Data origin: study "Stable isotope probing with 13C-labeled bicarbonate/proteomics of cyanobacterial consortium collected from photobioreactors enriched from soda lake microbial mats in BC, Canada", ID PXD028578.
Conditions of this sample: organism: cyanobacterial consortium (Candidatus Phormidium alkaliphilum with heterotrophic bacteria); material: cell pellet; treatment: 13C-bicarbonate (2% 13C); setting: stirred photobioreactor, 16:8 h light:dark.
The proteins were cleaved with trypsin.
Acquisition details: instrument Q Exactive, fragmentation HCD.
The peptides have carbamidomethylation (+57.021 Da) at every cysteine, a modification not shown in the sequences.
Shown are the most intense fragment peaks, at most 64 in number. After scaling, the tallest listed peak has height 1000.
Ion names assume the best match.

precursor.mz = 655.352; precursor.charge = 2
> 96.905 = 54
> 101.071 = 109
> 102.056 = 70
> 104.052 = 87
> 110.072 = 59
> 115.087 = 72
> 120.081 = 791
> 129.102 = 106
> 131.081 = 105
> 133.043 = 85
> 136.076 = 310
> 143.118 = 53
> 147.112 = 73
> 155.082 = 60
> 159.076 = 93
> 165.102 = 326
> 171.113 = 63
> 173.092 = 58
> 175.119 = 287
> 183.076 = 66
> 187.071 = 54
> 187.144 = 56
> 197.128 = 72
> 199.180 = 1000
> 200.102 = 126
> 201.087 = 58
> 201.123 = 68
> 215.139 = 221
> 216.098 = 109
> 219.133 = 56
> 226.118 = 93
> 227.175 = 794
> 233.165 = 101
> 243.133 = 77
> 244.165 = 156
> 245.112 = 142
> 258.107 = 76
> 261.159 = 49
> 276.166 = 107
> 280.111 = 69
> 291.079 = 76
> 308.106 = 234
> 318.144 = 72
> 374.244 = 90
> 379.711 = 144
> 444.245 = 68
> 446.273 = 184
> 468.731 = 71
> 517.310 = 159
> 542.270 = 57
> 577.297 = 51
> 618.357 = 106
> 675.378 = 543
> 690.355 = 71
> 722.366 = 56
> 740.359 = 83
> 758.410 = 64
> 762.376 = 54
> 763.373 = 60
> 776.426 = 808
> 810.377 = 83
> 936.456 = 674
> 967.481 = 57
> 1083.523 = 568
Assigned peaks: 175.12 is y1 | 276.17 is y2 | 446.27 is y4 | 517.31 is y5 | 618.36 is y6 | 675.38 is y7 | 776.43 is y8 | 936.46 is y9 | 468.73 is y9++ | 1083.52 is y10 | 542.27 is y10++ | 227.18 is b2 | 374.24 is b3 | 758.41 is y8-H2O | 379.71 is y8-H2O++ | 199.18 is a2 | 131.08 is internal TG-CO | 143.12 is internal GL-CO | 155.08 is internal TA-H2O | 159.08 is internal TG | 171.11 is internal GL | 173.09 is internal TA | 187.14 is internal LT-CO | 197.13 is internal LT-H2O | 215.14 is internal LT | 233.17 is internal LF-CO | 261.16 is internal LF | 280.11 is internal FC-CO | 308.11 is internal FC | 120.08 is immonium F | 133.04 is immonium C(cam)
Candidate: LLFCTGTAGLTR (near certain)
PTMs: only the fixed ones
Elemental formula: C57H96N16O17S
Monoisotopic mass: 1308.6860 Da
Matched intensity: 72%
Observed mass: 1308.689 Da
Order not fixed by the main ion series: G9-L10